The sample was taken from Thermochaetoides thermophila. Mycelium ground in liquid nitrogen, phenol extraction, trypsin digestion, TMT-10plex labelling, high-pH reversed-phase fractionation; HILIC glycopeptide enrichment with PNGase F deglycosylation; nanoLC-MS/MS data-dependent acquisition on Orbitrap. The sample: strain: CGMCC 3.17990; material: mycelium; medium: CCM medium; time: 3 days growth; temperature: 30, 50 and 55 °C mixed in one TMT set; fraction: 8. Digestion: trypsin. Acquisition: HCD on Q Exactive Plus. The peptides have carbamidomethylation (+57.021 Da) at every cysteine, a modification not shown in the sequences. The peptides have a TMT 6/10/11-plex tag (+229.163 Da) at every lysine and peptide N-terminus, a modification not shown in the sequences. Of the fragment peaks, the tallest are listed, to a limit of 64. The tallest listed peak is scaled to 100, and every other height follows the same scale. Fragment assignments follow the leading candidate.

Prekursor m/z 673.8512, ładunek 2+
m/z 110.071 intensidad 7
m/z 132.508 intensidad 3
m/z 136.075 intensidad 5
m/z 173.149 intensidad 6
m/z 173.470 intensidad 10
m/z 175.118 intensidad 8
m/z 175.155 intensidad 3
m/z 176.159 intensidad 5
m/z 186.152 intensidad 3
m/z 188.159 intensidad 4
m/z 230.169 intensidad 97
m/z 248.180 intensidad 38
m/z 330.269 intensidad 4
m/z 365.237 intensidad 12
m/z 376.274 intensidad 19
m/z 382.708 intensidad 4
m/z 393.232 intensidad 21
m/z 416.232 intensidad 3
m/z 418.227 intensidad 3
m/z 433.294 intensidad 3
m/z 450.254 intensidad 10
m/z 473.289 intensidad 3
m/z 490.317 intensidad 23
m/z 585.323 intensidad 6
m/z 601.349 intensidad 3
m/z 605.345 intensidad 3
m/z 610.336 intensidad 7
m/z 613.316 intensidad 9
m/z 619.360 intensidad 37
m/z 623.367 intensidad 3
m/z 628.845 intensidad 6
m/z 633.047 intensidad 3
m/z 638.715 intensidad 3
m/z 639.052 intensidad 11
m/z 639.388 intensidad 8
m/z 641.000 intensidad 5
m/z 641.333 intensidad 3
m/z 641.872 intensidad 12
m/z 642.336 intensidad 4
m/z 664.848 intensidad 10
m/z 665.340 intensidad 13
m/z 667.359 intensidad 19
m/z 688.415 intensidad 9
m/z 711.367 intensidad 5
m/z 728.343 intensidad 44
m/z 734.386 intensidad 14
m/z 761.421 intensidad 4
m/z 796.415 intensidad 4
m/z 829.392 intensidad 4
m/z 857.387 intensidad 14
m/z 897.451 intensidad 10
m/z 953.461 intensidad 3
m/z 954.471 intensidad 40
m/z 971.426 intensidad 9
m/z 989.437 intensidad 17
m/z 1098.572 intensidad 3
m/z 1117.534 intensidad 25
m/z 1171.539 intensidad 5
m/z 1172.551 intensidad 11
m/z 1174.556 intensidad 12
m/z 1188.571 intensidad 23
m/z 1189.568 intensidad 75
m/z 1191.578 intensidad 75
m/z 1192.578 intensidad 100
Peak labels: intact tag at 230.169 | b4 at 728.343 | y6 at 954.471 | y3 at 619.360 | y2 at 490.317 | b1 at 393.232 | y1 at 376.274 | y4 at 734.386 | b5 at 857.387 | parent-17^2 at 665.340 | a1 at 365.237 | b2 at 450.254 | parent-18^2 at 664.848 | y5 at 897.451 | b3 at 613.316 | b6 at 971.426 | a3 at 585.323 | imm. Y at 136.075 | a5 at 829.392 | y2-17 at 473.289 | y3-18 at 601.349
Suggested sequence: YGYDENK
Conf.: 0.99
Modified residues: only the fixed ones; Calculated mass: 1345.6920 Da; Precursor error: -3.1 ppm; Matched intensity: 42%